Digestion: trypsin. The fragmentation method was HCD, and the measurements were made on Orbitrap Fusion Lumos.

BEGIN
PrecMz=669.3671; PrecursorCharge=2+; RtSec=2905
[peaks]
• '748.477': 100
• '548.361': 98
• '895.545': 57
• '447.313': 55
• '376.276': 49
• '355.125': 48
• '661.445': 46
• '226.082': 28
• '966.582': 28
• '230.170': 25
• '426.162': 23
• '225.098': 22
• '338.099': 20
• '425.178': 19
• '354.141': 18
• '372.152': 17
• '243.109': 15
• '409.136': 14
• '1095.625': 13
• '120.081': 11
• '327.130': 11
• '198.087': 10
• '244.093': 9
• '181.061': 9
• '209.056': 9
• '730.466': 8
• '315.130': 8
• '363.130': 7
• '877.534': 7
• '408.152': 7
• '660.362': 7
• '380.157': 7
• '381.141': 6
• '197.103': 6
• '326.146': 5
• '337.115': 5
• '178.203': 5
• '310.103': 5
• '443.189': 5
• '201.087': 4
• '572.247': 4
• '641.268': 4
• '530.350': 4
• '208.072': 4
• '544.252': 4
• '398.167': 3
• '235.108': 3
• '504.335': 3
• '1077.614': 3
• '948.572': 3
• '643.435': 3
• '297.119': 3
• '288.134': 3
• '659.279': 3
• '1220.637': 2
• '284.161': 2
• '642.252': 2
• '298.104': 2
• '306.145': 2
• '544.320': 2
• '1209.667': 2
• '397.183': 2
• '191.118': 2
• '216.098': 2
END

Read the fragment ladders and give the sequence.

With a charge of 2+, the precursor at m/z 669.3671 amounts to 1336.720 Da as a neutral molecule.

y-ion series, C-terminus onward, starting at 19.018 (water plus a proton):
y1 376.276: +357.258 = K(+229.16)
y2 447.313: +71.037 = A
y3 548.361: +101.048 = T
y4 661.445: +113.084 = L/I
y5 748.477: +87.032 = S
y6 895.545: +147.068 = F
y7 966.582: +71.037 = A
y8 1095.625: +129.043 = E
y9 1209.667: +114.042 = N
MH+ exceeds the last y ion by 128.06, corresponding to Q

b ladder, read from the N-terminal end, beginning with a proton (1.007):
b2 243.109: +242.102 = maybe N + Q; order not shown
b3 372.152: +129.043 = E
b4 443.189: +71.037 = A

The sequence assigned to this spectrum is QNEAFSLTAK[+229.1629], and its computed mass is 1336.719 Da. These steps cannot tell L from I.

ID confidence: near certain
Fragment assignments:
| m/z | ion |
|---|---|
| 376.276 | y(1) |
| 447.313 | y(2) |
| 548.361 | y(3) |
| 661.445 | y(4) |
| 748.477 | y(5) |
| 895.545 | y(6) |
| 966.582 | y(7) |
| 1095.625 | y(8) |
| 1209.667 | y(9) |
| 243.109 | b(2) |
| 372.152 | b(3) |
| 443.189 | b(4) |
| 530.350 | y(3)-H2O |
| 643.435 | y(4)-H2O |
| 730.466 | y(5)-H2O |
| 877.534 | y(6)-H2O |
| 948.572 | y(7)-H2O |
| 1077.614 | y(8)-H2O |
| 225.098 | b(2)-H2O |
| 226.082 | b(2)-NH3 |
| 354.141 | b(3)-H2O |
| 355.125 | b(3)-NH3 |
| 425.178 | b(4)-H2O |
| 426.162 | b(4)-NH3 |
| 572.247 | b(5)-H2O |
| 659.279 | b(6)-H2O |
| 660.362 | precursor-H2O 2+ |
| 201.087 | internal EA |
| 216.098 | internal NE-CO |
| 235.108 | internal FS |
| 244.093 | internal NE |
| 288.134 | internal AFS-H2O |
| 297.119 | internal NEA-H2O |
| 306.145 | internal AFS |
| 315.130 | internal NEA |
| 120.081 | immonium F |
| 230.170 | cleaved tag |